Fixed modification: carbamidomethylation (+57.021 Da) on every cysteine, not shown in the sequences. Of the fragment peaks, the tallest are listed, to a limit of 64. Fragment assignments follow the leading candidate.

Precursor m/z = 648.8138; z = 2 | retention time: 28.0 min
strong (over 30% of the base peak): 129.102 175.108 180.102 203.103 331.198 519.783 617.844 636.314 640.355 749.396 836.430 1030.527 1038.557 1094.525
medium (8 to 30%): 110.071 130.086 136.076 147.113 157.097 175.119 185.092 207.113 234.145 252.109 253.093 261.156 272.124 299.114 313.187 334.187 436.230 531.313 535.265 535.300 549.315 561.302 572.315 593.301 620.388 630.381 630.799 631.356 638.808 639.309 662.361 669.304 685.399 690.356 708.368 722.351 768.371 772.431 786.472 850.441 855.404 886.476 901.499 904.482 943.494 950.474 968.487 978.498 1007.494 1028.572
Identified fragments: 175.119: y1, 535.265: y4, 636.314: y5, 749.396: y6, 836.430: y7, 950.474: y8, 1007.494: y9, 1094.525: y10, 203.103: b2, 572.315: y5-CH4SO, 685.399: y6-CH4SO, 772.431: y7-CH4SO, 886.476: y8-CH4SO, 943.494: y9-CH4SO, 1030.527: y10-CH4SO, 185.092: b2-H2O, 272.124: b3-H2O, 175.108: a2
Call: TTSGNSITNM[Oxidation]VR (almost certain, 99%)
Modifications: oxidation on M10
Chemical formula: C50H89N17O21S
Calculated monoisotopic mass: 1295.6140 Da
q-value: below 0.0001
Stretches of unproven order: N9-V11

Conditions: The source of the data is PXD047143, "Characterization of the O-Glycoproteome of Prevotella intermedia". Species: Prevotella intermedia ATCC 25611 = DSM 20706. Experimental condition: strain: ATCC 25611. Digestion enzyme: trypsin. Acquisition instrument: Orbitrap Fusion Lumos.